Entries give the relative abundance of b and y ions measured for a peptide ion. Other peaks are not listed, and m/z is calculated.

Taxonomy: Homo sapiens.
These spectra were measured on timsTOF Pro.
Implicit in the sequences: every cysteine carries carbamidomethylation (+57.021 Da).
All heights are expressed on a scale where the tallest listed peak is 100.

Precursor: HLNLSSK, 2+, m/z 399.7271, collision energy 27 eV
321.177	99	y3
365.193	83	b3
434.261	92	y4
478.277	67	b4
548.304	98	y5
565.309	100	b5
661.388	78	y6

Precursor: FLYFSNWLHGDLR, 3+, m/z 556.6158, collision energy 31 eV
261.160	11	b2
288.203	29	y2
299.159	28	y5++
355.701	7	y6++
403.230	17	y3
448.741	17	y7++
460.251	85	y4
505.762	21	y8++
549.278	31	y9++
597.310	100	y5
622.812	77	y10++
658.324	9	b5
704.344	30	y11++
710.394	57	y6
760.886	14	y12++
896.474	16	y7
958.446	4	b7
1010.517	14	y8
1097.549	10	y9
1244.617	5	y10

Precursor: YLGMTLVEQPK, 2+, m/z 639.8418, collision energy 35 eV
244.166	42	y2
277.155	57	b2
334.176	100	b3
372.224	80	y3
465.217	80	b4
501.267	93	y4
600.335	33	y5
679.348	36	b6
713.419	43	y6
778.417	63	b7
814.467	45	y7
945.507	45	y8
1002.529	87	y9
1115.613	37	y10

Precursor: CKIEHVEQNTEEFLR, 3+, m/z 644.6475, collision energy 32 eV
288.203	96	y2
402.217	65	b3
435.271	62	y3
448.718	86	b7++
512.748	73	b8++
564.314	45	y4
620.293	58	b10++
668.318	61	b5
684.814	63	b11++
693.357	55	y5
701.341	76	y11++
749.336	100	b12++
765.863	77	y12++
767.387	67	b6
794.404	44	y6
822.405	68	y13++
879.412	62	b14++
896.429	39	b7
908.447	47	y7
1024.488	70	b8
1036.506	54	y8
1165.548	38	y9
1264.617	39	y10

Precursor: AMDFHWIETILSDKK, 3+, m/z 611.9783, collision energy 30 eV
275.208	100	y2
390.235	37	y3
477.267	24	y4
590.351	42	y5
703.435	43	y6
788.318	16	b6
804.483	36	y7
933.525	13	y8
1030.445	42	b8

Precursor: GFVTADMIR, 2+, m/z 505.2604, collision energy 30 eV
405.213	19	b4
419.243	25	y3
534.270	19	y4
605.308	14	y5
706.355	100	y6
805.424	9	y7

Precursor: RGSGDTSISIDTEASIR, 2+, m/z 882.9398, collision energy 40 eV
446.272	85	y4
473.210	65	b5
676.362	65	y6
774.374	100	b8
904.473	54	y8
974.490	72	b10
991.505	95	y9
1089.517	86	b11

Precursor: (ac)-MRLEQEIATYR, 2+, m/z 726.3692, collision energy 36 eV
338.182	52	y2
510.267	59	y4
623.351	86	y5
752.394	66	y6
829.387	87	b6
880.452	59	y7
942.471	59	b7
1009.495	46	y8
1013.508	59	b8
1122.579	100	y9

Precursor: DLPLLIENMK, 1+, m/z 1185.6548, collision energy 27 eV
439.255	33	b4
552.339	100	b5
634.323	54	y5
908.509	33	b8
1070.628	39	y9

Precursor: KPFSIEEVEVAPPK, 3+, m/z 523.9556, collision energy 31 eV
226.155	8	b2
244.166	22	y2
341.218	100	y3
373.223	13	b3
412.255	42	y4
416.216	12	b7++
460.255	24	b4
511.324	26	y5
530.271	6	b9++
573.340	57	b5
640.366	52	y6
702.382	57	b6
739.435	22	y7
831.425	91	b7
868.477	21	y8
930.493	32	b8
997.520	4	y9
1059.536	21	b9
1158.604	6	b10

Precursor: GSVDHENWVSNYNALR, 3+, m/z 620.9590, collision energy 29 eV
359.240	45	y3
473.283	44	y4
512.728	77	b9++
625.258	33	b6
636.346	52	y5
739.301	6	b7
750.389	68	y6
837.421	100	y7
925.380	16	b8
936.490	46	y8
1024.448	54	b9